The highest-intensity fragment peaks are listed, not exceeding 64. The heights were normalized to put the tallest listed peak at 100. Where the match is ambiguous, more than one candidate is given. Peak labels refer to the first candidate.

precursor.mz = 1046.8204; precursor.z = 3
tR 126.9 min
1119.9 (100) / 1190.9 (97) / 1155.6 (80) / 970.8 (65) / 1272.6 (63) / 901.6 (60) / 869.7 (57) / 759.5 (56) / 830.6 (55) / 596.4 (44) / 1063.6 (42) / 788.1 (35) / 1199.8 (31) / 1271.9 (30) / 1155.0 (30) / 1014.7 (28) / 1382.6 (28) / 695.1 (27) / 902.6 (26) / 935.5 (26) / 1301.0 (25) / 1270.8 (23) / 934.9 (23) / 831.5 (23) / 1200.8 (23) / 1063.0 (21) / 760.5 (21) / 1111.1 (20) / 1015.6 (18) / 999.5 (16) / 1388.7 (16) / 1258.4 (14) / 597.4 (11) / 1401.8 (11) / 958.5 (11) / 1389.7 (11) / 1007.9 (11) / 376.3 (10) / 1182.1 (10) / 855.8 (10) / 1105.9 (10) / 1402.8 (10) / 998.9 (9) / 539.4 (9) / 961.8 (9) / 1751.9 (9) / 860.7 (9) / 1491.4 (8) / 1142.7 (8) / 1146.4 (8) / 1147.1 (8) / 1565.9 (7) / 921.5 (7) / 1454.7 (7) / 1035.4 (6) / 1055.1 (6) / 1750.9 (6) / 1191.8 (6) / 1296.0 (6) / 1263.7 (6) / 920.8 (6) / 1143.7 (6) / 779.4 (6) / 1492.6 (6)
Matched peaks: y1 at 376.3; y2 at 539.4; y3 at 596.4; y3+i at 597.4; b10(2+) at 695.1; y4 at 759.5; y4+i at 760.5; b12(2+) at 788.1; y5 at 830.6; y5+i at 831.5; y21(3+) at 855.8; b13(2+) at 869.7; y6 at 901.6; y6+i at 902.6; b14(2+) at 934.9; b6 at 958.5; b15(2+) at 970.8; b16(2+) at 998.9; y7 at 1014.7; y7+i at 1015.6; b17(2+) at 1063.0; b18(2+) at 1119.9; y8 at 1142.7; y8+i at 1143.7; b19(2+) at 1155.0; b20(2+) at 1190.9; y9 at 1199.8; y9+i at 1200.8; y10 at 1270.8; b21(2+) at 1271.9; b22(2+) at 1301.0; b23(2+) at 1382.6; b10 at 1388.7; b10+i at 1389.7; y11 at 1401.8; y11+i at 1402.8; y14 at 1750.9
Leading candidate: [TMT6plex]-TWGC[Carbamidomethyl]SHNNSDGEYMAGQLAAYGYK[TMT6plex]
Conf.: 99%
Mods: a TMT 6/10/11-plex tag on the N-terminus, carbamidomethylation on C4 and a TMT 6/10/11-plex tag on K24; Precursor mass error: +0.5 ppm; Matched intensity: 72%; Taxon: Homo sapiens; Measured neutral mass: 3137.439 Da; Order not shown by the fragments: T1-G3, C4-H6, N7-D10, G11-E12

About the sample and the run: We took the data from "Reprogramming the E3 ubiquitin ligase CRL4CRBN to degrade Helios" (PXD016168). Sample from Homo sapiens. Conditions of this sample: run type: fraction series; strain: Jurkat; material: cells; health: T-cell acute lymphoblastic leukemia cell line; time: 4 hours; tmt channels: vehicle (DMSO) x3, ALV1 1 µM, ALV2 1 µM; fraction: 15. The enzyme used for digestion was trypsin. How were the spectra acquired? On Orbitrap Fusion Lumos, using CID. Low-resolution MS/MS; allow 0.5 m/z on fragment masses.